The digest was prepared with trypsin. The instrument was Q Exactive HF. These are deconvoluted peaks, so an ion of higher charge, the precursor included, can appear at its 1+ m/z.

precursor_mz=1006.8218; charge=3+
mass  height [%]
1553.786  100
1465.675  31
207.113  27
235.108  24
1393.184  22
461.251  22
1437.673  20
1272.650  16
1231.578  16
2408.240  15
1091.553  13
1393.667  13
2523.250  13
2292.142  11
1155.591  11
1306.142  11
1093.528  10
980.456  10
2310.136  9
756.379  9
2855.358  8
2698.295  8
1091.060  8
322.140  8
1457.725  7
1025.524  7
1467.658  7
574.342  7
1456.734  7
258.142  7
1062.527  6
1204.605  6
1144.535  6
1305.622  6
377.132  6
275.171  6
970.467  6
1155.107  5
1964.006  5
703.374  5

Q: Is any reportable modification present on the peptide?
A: Nope.

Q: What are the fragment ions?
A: 207.113 is a2; 235.108 is b2; 258.142 is y2-NH3; 275.171 is y2; 322.140 is b3; 377.132 is int SSSD; 461.251 is y3; 574.342 is y4; 703.374 is y5; 970.467 is b19-NH3 2+; 1025.524 is y18 2+; 1062.527 is y8; 1091.060 is y19 2+; 1091.553 is y19 2+ isotope; 1204.605 is y21 2+; 1272.650 is y10; 1305.622 is y23 2+; 1437.673 is a14; 1456.734 is y12; 1457.725 is y12 isotope; 1465.675 is b14; 1553.786 is y13; 2292.142 is y20-NH3; 2408.240 is y21; 2523.250 is y22; 2855.358 is y26

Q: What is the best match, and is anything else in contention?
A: YASSSDVQMSGRPVPPSPLTEEEIWQK
Reliability: 99%
Next best: none close

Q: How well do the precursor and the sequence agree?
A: The mass error is -0.2 ppm, as the calculated m/z is 1006.8220.

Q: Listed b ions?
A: b2, b3 and b14.

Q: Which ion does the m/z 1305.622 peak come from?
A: m/z 1305.622 represents y23 2+, namely the last 23 residues (SDVQMSGRPVPPSPLTEEEIWQK), charge 2+.

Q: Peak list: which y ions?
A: y2, y3, y4, y5, y8, y10, y12, y13, y18, y19, y21, y22, y23 and y26.